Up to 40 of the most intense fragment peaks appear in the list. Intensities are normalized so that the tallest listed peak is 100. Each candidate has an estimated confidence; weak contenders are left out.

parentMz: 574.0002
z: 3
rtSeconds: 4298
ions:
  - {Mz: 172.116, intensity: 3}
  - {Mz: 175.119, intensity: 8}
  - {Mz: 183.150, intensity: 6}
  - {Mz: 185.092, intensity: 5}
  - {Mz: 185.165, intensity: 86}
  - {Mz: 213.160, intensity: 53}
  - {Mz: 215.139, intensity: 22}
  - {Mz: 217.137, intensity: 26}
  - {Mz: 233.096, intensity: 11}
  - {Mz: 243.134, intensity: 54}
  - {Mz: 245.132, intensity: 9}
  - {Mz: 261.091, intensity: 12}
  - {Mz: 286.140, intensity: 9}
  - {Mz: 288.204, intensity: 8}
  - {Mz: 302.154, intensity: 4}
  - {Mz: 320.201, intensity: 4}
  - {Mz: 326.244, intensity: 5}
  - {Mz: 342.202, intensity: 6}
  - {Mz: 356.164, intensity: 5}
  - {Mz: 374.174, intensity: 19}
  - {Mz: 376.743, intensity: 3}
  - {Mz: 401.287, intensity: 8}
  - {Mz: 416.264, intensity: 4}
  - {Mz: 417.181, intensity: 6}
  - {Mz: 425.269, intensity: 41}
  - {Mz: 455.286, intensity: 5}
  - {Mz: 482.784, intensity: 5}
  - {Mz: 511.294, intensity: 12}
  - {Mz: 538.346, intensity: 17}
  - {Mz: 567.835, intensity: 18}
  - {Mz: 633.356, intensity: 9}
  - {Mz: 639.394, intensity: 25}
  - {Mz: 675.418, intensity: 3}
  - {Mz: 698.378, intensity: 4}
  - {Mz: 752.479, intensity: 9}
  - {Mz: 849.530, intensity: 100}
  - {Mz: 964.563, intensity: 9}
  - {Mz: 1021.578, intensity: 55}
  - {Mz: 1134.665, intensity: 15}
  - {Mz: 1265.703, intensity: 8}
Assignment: IVIEMIGDPLTHIIR
Probability correct: 99%
PTMs: none
Formula: C78H134N20O21S
Calculated mass: 1718.9753 Da
Error: +2.0 ppm
Share of listed intensity explained: 97%
Bonds covered: 13 of 14
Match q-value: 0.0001
Protein match: Chemotaxis protein CheA (GQ588_11660, A0A857DPU8)
Location: 410-424
Measured neutral mass: 1718.979 Da
Order not fixed by the main ion series: I1-V2
Fragment matches: y1 at 175.119 | a2 at 185.165 | b2 at 213.160 | LT internal at 215.139 | MI-CO internal at 217.137 | EM-CO internal at 233.096 | IE internal at 243.134 | MI internal at 245.132 | EM internal at 261.091 | IGD internal at 286.140 | y2 at 288.204 | MIG internal at 302.154 | y5^2+ at 320.201 | b3 at 326.244 | VIE internal at 342.202 | IEM-H2O internal at 356.164 | IEM internal at 374.174 | y6^2+ at 376.743 | y3 at 401.287 | y7-H2O^2+ at 416.264 | MIGD internal at 417.181 | y7^2+ at 425.269 | b4 at 455.286 | y8^2+ at 482.784 | y9^2+ at 511.294 | y4 at 538.346 | y10^2+ at 567.835 | y11^2+ at 633.356 | y5 at 639.394 | PLTHII internal at 675.418 | y6 at 752.479 | y7 at 849.530 | y8 at 964.563 | y9 at 1021.578 | y10 at 1134.665 | y11 at 1265.703

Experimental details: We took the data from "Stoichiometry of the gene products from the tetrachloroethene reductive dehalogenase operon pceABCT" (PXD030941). This sample is of Dehalobacter restrictus origin. Peptides were generated by digestion with trypsin. Measured on Orbitrap Exploris 480 (HCD).